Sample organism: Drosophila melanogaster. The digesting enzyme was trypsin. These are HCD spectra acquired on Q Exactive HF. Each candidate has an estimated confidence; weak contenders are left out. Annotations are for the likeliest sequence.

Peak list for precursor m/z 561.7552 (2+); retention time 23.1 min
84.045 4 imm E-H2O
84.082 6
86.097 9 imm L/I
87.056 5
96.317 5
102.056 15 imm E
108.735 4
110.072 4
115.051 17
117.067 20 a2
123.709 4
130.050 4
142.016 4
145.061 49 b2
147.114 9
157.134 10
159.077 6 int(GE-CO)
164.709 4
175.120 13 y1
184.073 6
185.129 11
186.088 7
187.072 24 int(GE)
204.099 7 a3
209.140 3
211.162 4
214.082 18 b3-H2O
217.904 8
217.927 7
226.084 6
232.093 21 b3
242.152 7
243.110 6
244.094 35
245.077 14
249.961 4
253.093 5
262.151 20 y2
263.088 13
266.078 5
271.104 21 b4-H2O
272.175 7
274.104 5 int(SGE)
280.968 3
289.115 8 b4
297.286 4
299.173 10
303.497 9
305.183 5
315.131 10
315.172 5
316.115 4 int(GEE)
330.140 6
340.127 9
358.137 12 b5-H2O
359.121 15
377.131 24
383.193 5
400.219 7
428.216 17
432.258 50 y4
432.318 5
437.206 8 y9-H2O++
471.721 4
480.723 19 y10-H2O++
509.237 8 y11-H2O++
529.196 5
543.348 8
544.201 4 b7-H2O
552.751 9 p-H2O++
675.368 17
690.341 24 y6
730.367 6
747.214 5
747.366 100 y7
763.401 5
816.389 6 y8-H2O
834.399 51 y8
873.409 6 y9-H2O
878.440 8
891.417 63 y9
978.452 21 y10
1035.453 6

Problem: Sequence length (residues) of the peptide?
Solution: It has 12 residues.

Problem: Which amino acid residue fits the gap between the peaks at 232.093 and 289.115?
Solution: The gap amounts to 57.022; the matching residue is glycine (G) at residue mass 57.021.

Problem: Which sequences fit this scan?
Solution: SGSGSGEEGLSR
Estimated probability: 99%
Could also be: n/a

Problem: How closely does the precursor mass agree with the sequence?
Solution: +0.8 ppm, based on a calculated m/z of 561.7547.

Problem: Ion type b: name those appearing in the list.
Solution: b2, b3 and b4.

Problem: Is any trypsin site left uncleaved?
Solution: The peptide contains none.